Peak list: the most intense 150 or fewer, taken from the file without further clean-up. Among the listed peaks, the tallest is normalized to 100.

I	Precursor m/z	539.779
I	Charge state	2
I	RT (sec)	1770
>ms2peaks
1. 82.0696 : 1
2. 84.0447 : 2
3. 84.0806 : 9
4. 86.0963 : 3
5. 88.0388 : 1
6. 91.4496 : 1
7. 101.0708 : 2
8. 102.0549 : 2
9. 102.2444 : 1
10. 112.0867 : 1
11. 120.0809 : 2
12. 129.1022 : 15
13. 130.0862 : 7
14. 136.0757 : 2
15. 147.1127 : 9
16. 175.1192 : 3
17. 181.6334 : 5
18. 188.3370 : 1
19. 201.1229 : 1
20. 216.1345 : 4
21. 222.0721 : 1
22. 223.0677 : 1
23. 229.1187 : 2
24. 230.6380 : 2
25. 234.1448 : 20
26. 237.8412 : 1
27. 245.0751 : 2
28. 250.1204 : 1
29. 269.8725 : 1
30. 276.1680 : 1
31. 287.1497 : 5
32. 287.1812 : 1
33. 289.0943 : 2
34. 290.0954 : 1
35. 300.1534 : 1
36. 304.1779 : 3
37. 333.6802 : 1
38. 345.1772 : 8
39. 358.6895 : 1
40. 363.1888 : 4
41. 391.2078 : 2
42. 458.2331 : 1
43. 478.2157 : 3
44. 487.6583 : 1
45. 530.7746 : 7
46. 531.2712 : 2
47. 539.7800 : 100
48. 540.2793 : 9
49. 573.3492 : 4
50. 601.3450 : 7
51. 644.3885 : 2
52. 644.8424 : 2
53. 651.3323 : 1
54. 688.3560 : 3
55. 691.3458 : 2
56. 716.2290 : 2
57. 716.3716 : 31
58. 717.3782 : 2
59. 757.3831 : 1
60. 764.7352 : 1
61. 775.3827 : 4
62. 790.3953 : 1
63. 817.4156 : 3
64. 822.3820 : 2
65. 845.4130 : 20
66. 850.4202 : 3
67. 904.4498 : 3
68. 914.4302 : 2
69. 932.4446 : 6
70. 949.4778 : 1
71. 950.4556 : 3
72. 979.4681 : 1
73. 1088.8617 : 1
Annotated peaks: 147.1127 is y1 +K; 234.1448 is y2 +S; 363.1888 is y3 +E; 478.2157 is y4 +D; 688.3560 is y6 +PI; 775.3827 is y7 +S; 304.1779 is b2 +FR; 391.2078 is b3 +S; 601.3450 is b5 +PI; 716.3716 is b6 +D; 358.6895 is b6^2; 845.4130 is b7 +E; 932.4446 is b8 +S; 129.1022 is y1-H2O; 130.0862 is y1-NH3; 216.1345 is y2-H2O; 345.1772 is y3-H2O; 287.1497 is b2-NH3; 914.4302 is b8-H2O; 573.3492 is a5; 817.4156 is a7; 904.4498 is a8; 530.7746 is precursor-H2O^2; 539.7800 is precursor^2; 201.1229 is int(ID-CO); 229.1187 is int(ID); 245.0751 is int(DE); 84.0447 is immonium E-H2O; 84.0806 is immonium K-NH3; 86.0963 is immonium L/I; 88.0388 is immonium D; 102.0549 is immonium E; 112.0867 is immonium R-NH3; 120.0809 is immonium F; 531.2712 is precursor-H2O^2+i; 540.2793 is precursor^2+i; 717.3782 is b6+i
Assignment: FRSPIDESK [0.99]
Calculated monoisotopic mass: 1077.5455 Da
Intensity explained: 85%
Backbone bonds with an ion: 6 of 8
Order taken from the database: F1-R2, P4-I5

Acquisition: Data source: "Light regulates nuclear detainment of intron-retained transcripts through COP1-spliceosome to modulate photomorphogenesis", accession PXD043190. Derived from Arabidopsis thaliana. Recorded for this sample: genotype: DCS3 overexpression (HA tag); treatment: immunoprecipitation bait DCS3 (HA tag). The sample was digested using trypsin. Recorded with HCD fragmentation (instrument: Orbitrap Fusion).